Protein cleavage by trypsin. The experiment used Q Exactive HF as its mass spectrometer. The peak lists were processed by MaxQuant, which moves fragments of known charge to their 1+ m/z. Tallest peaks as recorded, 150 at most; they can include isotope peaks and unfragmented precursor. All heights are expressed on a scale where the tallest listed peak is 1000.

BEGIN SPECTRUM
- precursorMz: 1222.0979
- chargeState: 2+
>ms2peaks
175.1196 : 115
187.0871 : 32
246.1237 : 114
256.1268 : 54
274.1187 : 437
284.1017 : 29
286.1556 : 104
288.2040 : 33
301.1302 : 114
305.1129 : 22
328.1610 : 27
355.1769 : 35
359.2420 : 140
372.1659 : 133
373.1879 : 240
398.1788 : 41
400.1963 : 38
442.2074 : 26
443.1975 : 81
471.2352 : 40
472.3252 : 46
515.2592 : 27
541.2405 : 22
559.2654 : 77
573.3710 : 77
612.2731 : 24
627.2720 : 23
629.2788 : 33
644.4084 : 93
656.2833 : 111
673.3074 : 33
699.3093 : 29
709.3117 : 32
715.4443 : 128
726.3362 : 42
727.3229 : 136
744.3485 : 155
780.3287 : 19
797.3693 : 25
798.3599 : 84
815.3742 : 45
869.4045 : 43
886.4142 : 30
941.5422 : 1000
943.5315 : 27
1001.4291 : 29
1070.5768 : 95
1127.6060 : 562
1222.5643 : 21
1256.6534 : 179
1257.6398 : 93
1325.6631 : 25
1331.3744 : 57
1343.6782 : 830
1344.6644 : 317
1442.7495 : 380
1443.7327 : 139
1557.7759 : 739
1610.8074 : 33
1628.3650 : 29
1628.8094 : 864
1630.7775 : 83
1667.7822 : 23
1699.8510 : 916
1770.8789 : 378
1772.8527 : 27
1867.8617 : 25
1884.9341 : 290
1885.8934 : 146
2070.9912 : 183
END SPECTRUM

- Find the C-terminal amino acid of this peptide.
  R (arginine).

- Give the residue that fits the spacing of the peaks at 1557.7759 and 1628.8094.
  The match is alanine (A): gap 71.0335, residue mass 71.0371.

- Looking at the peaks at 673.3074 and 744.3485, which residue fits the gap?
  The gap amounts to 71.0411; the matching residue is alanine (A) at residue mass 71.0371.

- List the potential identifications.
  #1 SWVWNAAADVSEGEPEAATLAIR, confident, 99%

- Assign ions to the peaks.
  175.12 y1 | 288.20 y2 | 359.24 y3 | 472.33 y4 | 573.37 y5 | 644.41 y6 | 715.44 y7 | 941.54 y9 | 1070.58 y10 | 1127.61 y11 | 1256.65 y12 | 1343.68 y13 | 1442.75 y14 | 1557.78 y15 | 1628.81 y16 | 1699.85 y17 | 1770.88 y18 | 1884.93 y19 | 2070.99 y20 | 274.12 b2 | 373.19 b3 | 559.27 b4 | 673.31 b5 | 744.35 b6 | 815.37 b7 | 886.41 b8 | 1325.66 y13-H2O | 1610.81 y16-H2O | 355.18 b3-H2O | 656.28 b5-NH3 | 726.34 b6-H2O | 727.32 b6-NH3 | 797.37 b7-H2O | 798.36 b7-NH3 | 869.40 b8-NH3 | 246.12 a2 | 286.16 int. WV | 301.13 int. WN | 328.16 int. NAAA | 372.17 int. WNA | 400.20 int. VWN | 471.24 int. VWNA